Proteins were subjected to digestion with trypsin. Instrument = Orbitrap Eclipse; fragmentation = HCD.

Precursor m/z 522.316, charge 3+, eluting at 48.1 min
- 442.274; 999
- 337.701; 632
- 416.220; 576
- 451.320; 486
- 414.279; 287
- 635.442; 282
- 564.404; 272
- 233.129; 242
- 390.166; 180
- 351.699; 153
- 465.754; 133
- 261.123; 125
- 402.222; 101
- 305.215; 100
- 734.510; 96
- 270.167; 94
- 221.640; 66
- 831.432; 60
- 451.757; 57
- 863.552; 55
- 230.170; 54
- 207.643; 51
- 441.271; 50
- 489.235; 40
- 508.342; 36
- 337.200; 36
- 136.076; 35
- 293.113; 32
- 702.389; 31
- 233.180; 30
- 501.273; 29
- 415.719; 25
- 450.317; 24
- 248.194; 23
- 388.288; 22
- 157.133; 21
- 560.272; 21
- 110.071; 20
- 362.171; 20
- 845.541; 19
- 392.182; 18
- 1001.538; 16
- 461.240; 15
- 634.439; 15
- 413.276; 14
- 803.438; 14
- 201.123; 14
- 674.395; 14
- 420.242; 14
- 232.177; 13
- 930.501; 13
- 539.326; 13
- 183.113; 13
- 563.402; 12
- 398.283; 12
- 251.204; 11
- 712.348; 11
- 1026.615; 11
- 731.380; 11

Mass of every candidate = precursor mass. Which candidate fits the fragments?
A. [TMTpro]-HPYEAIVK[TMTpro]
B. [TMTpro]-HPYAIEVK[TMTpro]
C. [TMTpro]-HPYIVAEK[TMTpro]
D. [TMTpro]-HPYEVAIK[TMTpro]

Answer: D ([TMTpro]-HPYEVAIK[TMTpro]).

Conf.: confident
Matched peaks: 451.32 (y1), 564.40 (y2), 635.44 (y3), 734.51 (y4), 863.55 (y5), 1026.62 (y6), 442.27 (b1), 221.64 (b1²⁺), 539.33 (b2), 270.17 (b2²⁺), 702.39 (b3), 351.70 (b3²⁺), 831.43 (b4), 416.22 (b4²⁺), 930.50 (b5), 465.75 (b5²⁺), 1001.54 (b6), 501.27 (b6²⁺), 845.54 (y5-H2O), 414.28 (a1), 674.40 (a3), 803.44 (a4), 233.13 (PY-CO internal), 261.12 (PY internal), 293.11 (YE internal), 390.17 (PYE internal), 392.18 (YEV internal), 489.24 (PYEV internal), 560.27 (PYEVA internal), 110.07 (imm H), 136.08 (imm Y), 305.22 (intact tag)